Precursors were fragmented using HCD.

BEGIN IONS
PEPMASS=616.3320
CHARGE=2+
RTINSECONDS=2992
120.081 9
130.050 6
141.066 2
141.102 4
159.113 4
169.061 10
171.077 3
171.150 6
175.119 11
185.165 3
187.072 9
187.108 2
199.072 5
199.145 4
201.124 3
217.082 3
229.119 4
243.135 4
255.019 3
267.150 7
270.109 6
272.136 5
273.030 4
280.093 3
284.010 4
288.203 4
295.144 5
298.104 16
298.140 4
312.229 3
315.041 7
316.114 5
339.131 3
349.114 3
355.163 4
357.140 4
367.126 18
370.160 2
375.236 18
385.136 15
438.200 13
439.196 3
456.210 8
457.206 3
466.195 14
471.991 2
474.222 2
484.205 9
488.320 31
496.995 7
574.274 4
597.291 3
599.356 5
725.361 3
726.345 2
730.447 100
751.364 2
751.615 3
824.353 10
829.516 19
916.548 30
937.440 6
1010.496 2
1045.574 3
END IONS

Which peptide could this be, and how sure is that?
{"EGESVLELSLR": "99%"}

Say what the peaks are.
159.113 = SV-CO internal | 169.061 = b2-H2O | 175.119 = y1 | 187.072 = b2 | 187.108 = SV internal | 199.072 = ES-H2O internal | 201.124 = LS internal | 217.082 = ES internal | 243.135 = LE internal | 288.203 = y2 | 298.104 = b3-H2O | 316.114 = b3 | 375.236 = y3 | 385.136 = b4-H2O | 484.205 = b5-H2O | 488.320 = y4 | 597.291 = b6-H2O | 599.356 = y5-H2O | 730.447 = y6 | 829.516 = y7 | 916.548 = y8

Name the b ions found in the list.
b2 and b3.

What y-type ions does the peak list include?
y1, y2, y3, y4, y6, y7 and y8.

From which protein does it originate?
Glucose 1,6-bisphosphate synthase (PGM2L1, Q6PCE3), residues 308 to 318.

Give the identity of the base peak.
The ion y6 accounts for m/z 730.447: the last 6 residues (LELSLR), charge 1+.